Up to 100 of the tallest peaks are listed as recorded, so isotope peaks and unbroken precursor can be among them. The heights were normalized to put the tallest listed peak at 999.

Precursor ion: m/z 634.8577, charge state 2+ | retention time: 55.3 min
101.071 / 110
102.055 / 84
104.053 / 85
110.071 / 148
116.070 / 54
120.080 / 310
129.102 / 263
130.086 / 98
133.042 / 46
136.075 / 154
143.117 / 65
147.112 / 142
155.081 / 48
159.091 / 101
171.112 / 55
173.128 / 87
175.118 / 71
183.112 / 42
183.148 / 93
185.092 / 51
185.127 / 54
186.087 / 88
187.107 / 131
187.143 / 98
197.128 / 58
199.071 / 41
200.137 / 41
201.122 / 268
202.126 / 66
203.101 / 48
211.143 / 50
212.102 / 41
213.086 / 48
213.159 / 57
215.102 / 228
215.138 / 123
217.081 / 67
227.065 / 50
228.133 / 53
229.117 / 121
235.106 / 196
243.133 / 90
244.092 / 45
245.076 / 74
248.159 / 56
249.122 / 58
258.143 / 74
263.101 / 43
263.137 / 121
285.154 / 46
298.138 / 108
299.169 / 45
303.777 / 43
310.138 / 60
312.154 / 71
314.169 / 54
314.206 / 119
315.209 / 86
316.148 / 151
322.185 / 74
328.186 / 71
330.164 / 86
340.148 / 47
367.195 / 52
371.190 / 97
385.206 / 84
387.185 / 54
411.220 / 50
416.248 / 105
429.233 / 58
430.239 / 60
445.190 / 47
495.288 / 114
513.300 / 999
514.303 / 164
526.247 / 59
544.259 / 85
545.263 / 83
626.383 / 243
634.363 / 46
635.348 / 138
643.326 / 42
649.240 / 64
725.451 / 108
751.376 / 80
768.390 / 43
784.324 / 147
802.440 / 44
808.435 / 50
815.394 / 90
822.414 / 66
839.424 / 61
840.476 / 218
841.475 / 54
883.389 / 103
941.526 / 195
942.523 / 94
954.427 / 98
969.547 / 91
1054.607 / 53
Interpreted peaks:
mz,ion
513.300,y5+
129.102,y1-H2O+
626.383,y6+
215.102,b2+
840.476,y8+
941.526,y9+
514.303,y5+ isotope
316.148,internal TDV
147.112,y1+
187.107,a2+
495.288,y5-H2O+
298.138,internal TDV-H2O
725.451,y7+
416.248,y4+
130.086,y1-NH3+
942.523,y9+ isotope
330.164,internal DLT
544.259,b5+
312.154,internal DLT-H2O
328.186,b3+
526.247,b5-H2O+
429.233,b4+
248.159,y2+
841.475,y8+ isotope
1054.607,y10+
367.195,internal PPAT
411.220,b4-H2O+
445.190,internal DLTD
643.326,b6+
Candidate: VDLTDVLPPATK
Certainty: 0.99
Also possible: none close
Molecular formula: C57H97N13O19; Calculated monoisotopic mass: 1267.7024 Da; Error: -1.2 ppm; Explained intensity: 42%; Bonds covered: 9 of 11; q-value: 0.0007; Source protein: U4/U6 small nuclear ribonucleoprotein Prp31 (LOC116288402, A0A6P8H6R8); Order not shown by the fragments: V1-D2, P9-A10

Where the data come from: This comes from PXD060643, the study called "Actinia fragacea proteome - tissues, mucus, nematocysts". Derived from Actinia fragacea. Experimental condition: extract: SDT buffer protein extract, trypsin digest. Protease used: trypsin. The mass spectrometer used was Q Exactive HF, with HCD as the fragmentation method.